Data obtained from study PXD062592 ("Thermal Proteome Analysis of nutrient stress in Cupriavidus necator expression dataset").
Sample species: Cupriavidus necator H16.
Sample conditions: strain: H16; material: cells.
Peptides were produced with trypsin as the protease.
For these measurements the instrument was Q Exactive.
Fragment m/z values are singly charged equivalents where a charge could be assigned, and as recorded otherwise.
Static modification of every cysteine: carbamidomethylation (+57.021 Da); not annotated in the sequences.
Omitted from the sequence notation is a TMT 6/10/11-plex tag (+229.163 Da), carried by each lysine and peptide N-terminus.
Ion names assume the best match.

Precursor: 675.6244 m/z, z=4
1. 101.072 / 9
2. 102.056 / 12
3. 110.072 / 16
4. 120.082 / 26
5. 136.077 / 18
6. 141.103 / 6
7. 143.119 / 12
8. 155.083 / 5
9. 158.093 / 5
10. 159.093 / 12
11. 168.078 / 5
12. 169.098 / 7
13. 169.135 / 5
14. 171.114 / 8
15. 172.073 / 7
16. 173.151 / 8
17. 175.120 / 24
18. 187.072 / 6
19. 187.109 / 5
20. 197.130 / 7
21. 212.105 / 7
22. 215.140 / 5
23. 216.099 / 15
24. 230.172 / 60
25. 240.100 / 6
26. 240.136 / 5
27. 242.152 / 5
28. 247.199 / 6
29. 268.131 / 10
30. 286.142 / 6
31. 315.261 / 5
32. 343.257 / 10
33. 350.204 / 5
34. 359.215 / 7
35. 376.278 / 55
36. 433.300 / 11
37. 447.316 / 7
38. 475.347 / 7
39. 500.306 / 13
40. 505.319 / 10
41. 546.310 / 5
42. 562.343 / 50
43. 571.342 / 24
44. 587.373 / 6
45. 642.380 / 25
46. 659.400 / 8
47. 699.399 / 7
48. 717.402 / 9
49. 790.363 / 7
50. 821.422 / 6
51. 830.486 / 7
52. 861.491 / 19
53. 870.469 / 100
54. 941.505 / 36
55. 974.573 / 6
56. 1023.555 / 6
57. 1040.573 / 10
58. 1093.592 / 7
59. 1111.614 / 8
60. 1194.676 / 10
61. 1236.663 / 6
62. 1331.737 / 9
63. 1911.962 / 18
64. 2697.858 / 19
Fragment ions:
376.278,y1
505.319,y2
562.343,y3
861.491,y6
974.573,y7
500.306,b4
571.342,b5
642.380,b6
699.399,b7
870.469,b9
941.505,b10
1040.573,b11
1111.614,b12
1023.555,b11-NH3
1093.592,b12-H2O
143.119,internal AV-CO
171.114,internal AV
172.073,internal GN
187.072,internal GE
216.099,internal SQ
242.152,internal QL
101.072,immonium Q
102.056,immonium E
230.172,cleaved tag
Top hit: GAAAAAGNGAVAALSQSQLGELGEK (almost certain)
Modified residues: only the fixed ones
Formula: C109[13C]8H197N31[15N]2O39
Theoretical neutral mass: 2698.4656 Da
Share of listed intensity explained: 59%
Observed mass: 2698.468 Da